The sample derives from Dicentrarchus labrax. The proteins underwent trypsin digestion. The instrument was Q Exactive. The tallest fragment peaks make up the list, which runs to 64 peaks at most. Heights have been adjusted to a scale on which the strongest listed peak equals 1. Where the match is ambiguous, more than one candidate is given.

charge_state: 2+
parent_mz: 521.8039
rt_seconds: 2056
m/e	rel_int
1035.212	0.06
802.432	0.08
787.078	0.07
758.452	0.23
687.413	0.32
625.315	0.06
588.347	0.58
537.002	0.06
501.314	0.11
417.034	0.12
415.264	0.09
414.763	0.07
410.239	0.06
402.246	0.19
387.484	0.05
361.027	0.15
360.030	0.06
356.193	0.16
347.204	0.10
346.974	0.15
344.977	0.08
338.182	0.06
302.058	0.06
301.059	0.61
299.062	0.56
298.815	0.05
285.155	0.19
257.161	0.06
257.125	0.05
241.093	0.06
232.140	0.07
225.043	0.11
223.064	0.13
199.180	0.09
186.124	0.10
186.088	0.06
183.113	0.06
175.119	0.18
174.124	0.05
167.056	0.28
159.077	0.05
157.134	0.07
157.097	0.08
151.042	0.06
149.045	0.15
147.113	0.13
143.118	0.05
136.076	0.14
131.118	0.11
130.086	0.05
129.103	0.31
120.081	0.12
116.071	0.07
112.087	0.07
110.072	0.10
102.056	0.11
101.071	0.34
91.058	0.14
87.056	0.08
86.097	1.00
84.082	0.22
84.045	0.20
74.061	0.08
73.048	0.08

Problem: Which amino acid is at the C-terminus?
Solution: It is arginine (R).

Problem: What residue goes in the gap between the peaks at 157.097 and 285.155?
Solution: Observed difference: 128.058. Matching residue: glutamine (Q). Residue mass: 128.059.

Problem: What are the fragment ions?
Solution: 175.12 -> y1, 232.14 -> y2, 402.25 -> y4, 501.31 -> y5, 588.35 -> y6, 687.41 -> y7, 758.45 -> y8, 157.10 -> b2, 285.16 -> b3, 356.19 -> b4, 338.18 -> b4-H2O, 129.10 -> a2, 257.16 -> a3, 257.13 -> internal GQA, 84.05 -> immonium Q-NH3, 101.07 -> immonium Q, 112.09 -> immonium R-NH3

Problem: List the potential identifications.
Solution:
* VGQAVSVAVGR 99%

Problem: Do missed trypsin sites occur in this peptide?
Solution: Missed sites: 0.

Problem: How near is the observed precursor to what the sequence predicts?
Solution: From the calculated m/z, 521.8038, an error of +0.1 ppm follows.

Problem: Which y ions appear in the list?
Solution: y1, y2, y4, y5, y6, y7 and y8.